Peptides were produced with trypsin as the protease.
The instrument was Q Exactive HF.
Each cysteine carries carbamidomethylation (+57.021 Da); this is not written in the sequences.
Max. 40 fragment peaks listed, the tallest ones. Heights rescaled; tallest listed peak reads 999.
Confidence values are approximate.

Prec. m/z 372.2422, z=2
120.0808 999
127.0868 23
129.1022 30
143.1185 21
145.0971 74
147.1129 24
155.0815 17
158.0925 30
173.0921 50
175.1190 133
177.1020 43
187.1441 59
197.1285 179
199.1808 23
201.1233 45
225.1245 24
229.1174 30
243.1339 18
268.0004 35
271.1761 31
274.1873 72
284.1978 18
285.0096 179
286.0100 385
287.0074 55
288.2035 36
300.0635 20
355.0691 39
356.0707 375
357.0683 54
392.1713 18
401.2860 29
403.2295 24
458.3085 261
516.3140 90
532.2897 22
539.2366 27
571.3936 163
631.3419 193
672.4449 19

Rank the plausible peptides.
ATIGLIR
Probability: 0.99
Not ruled out: nothing close

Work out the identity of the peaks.
458.3085: y4
571.3936: y5
175.1190: y1
145.0971: a2
173.0921: b2
288.2035: y2
271.1761: y2-NH3
158.0925: y1-NH3
401.2860: y3
672.4449: y6
284.1978: int IGL
155.0815: b2-H2O